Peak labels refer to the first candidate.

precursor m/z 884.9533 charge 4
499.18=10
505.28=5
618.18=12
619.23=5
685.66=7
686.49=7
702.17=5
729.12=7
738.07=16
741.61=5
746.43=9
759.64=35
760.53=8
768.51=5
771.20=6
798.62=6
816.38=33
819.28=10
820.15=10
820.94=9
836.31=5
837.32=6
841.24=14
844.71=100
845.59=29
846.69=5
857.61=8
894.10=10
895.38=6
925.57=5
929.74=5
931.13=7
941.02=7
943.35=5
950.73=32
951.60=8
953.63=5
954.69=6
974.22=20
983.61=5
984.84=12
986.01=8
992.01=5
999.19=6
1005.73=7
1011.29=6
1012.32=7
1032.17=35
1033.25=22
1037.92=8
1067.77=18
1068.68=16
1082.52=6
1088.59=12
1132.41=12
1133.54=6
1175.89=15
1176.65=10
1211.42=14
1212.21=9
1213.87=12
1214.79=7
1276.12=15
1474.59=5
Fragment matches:
798.62 y_7
759.64 y_13²⁺
816.38 y_14²⁺
844.71 y_15²⁺
894.10 y_16²⁺
950.73 y_17²⁺
1032.17 y_18²⁺
1067.77 y_19²⁺
1132.41 y_20²⁺
1175.89 y_21²⁺
1211.42 y_22²⁺
1276.12 y_23²⁺
974.22 y_27³⁺
505.28 b_5
618.18 b_6
746.43 b_8
1474.59 b_15
738.07 b_15²⁺
819.28 b_16²⁺
1088.59 a_11
619.23 b_6+i
Candidates, best first:
1. FQSAAIGALQEASEAYLVGLFEDTNLCAIHAKR, probability 90%
Protein: Histone H3.3 (H3-3A, P84243)
Protein positions: 85-117
Organism: Homo sapiens
Observed mass: 3535.784 Da

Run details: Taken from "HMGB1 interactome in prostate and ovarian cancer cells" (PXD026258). Sample: Homo sapiens. Conditions of this sample: material: cancer cells. Digestion: trypsin. Acquired on LTQ Orbitrap Velos with CID. Fragments were measured at unit resolution, so match them within 0.5 m/z.